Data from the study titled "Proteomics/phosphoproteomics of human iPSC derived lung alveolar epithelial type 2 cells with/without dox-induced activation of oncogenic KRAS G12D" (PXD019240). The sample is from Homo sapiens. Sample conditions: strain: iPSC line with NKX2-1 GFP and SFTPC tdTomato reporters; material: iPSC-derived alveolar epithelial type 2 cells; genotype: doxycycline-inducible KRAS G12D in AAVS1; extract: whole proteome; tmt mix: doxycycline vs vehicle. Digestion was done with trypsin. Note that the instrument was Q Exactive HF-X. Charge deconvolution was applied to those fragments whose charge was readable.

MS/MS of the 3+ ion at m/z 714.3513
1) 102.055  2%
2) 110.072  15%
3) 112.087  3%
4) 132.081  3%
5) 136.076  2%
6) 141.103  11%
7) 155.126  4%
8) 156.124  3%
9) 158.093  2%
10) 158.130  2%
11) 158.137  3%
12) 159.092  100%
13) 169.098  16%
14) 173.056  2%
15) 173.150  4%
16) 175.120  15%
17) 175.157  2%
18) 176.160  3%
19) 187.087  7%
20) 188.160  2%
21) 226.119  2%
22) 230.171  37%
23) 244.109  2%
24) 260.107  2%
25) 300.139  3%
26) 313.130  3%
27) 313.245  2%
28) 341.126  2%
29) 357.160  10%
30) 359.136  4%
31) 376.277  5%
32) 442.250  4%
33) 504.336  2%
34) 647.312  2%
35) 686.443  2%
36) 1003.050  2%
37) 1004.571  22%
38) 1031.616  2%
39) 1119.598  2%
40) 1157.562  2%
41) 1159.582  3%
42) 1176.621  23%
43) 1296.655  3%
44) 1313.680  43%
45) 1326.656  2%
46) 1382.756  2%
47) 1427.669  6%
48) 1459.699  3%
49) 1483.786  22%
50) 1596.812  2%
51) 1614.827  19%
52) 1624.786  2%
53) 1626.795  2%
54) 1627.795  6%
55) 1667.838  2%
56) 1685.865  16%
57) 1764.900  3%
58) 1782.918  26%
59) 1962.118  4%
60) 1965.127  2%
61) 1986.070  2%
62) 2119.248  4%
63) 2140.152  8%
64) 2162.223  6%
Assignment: DGWPAMGIHGDK[TMT6plex]SQQER, 0.99
Modifications: a TMT 6/10/11-plex tag on K12
Elemental formula: C88[13C]4H142N27[15N]O29S
Mass error: -0.1 ppm
Bonds covered: 11 of 16
Protein match: Probable ATP-dependent RNA helicase DDX5 (DDX5, P17844)
Annotation: 102.055: immonium E | 110.072: immonium H | 112.087: immonium R-NH3 | 141.103: int PA-CO | 158.093: y1-NH3 | 159.092: immonium W | 169.098: int PA | 173.056: b2 | 175.120: y1 | 230.171: intact tag | 244.109: int GW | 260.107: int AMG | 300.139: int PAM | 341.126: b3-H2O | 357.160: int PAMG | 359.136: b3 | 647.312: y5 | 1004.571: y6 | 1119.598: y7 | 1176.621: y8 | 1296.655: y9-NH3 | 1313.680: y9 | 1483.786: y11 | 1596.812: y12-H2O | 1614.827: y12 | 1685.865: y13 | 1764.900: y14-H2O | 1782.918: y14